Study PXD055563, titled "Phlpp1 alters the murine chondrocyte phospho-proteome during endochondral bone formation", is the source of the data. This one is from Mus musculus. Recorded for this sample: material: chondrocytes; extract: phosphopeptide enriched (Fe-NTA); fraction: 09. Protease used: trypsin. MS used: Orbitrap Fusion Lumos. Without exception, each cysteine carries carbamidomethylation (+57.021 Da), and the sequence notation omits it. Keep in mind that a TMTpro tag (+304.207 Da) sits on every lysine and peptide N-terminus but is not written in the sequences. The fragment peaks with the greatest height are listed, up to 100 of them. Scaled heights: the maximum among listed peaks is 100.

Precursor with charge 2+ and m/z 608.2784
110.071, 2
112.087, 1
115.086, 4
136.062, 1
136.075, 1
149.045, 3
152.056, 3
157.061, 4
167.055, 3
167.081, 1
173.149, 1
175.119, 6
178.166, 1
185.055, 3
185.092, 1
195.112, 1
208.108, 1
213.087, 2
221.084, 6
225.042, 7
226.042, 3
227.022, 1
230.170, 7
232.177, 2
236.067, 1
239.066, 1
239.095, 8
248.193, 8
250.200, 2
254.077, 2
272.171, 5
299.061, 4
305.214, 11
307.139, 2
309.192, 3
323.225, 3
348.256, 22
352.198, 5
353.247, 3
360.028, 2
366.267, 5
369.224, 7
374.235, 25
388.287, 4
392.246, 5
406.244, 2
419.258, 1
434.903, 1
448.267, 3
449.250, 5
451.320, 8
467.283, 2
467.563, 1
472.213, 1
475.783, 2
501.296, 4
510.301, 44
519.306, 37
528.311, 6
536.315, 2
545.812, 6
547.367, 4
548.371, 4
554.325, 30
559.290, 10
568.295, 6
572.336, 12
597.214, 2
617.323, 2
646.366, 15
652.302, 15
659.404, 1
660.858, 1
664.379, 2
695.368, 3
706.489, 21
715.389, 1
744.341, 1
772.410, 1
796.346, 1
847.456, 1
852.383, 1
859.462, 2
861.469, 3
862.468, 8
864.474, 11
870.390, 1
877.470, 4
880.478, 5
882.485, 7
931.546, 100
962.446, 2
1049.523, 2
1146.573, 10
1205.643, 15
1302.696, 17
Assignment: S(ph)PT(ph)PPPR
Certainty: probable, 90%
Modified residues: phosphorylation on S1 and phosphorylation on T3
Formula: C41[13C]7H81N11[15N]2O19P2
Error: +0.0 ppm
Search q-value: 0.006
Protein: Serine/arginine repetitive matrix protein 1 (Srrm1, Q52KI8)
Organism: Mus musculus
Observed mass: 1214.542 Da
Residues the ladder does not order: P2-P4
Marked peaks: 112.087 is immonium R-NH3, 175.119 is y1, 272.171 is y2, 305.214 is whole tag, 352.198 is y3-NH3, 369.224 is y3, 448.267 is y4-H2O, 449.250 is y4-NH3, 472.213 is b1, 559.290 is prec-H3PO4²⁺, 646.366 is y6-H3PO4, 652.302 is b3-H3PO4, 744.341 is y6